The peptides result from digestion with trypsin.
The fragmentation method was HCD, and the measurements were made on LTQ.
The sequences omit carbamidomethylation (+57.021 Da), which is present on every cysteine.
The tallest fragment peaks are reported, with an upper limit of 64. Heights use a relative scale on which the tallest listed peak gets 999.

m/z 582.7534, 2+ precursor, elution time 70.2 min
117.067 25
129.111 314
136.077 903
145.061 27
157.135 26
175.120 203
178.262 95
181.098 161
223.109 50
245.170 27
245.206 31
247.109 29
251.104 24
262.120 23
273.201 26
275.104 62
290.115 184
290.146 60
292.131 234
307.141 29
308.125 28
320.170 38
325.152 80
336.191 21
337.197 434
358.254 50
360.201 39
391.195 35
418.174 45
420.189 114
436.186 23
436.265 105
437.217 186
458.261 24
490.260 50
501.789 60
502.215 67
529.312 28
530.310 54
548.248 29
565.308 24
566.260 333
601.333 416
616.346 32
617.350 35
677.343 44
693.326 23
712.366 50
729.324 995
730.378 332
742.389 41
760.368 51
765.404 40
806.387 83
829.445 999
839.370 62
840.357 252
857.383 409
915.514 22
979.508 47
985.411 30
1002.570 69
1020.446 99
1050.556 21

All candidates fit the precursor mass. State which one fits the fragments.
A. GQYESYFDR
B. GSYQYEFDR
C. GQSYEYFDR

B. Totals of matched b and y ions: 3 for A, 10 for B and 5 for C.

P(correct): 99%
Peaks accounted for:
117.07 → a2
136.08 → immonium Y
145.06 → b2
175.12 → y1
223.11 → internal SY-CO
251.10 → internal SY
290.12 → b3-H2O
290.15 → y2
292.13 → internal YQ
308.13 → b3
418.17 → b4-H2O
420.19 → y3-NH3
436.19 → b4
437.22 → y3
502.22 → y7-NH3++
548.25 → y4-H2O
566.26 → y4
729.32 → y5
839.37 → y6-H2O
840.36 → y6-NH3
857.38 → y6
1020.45 → y7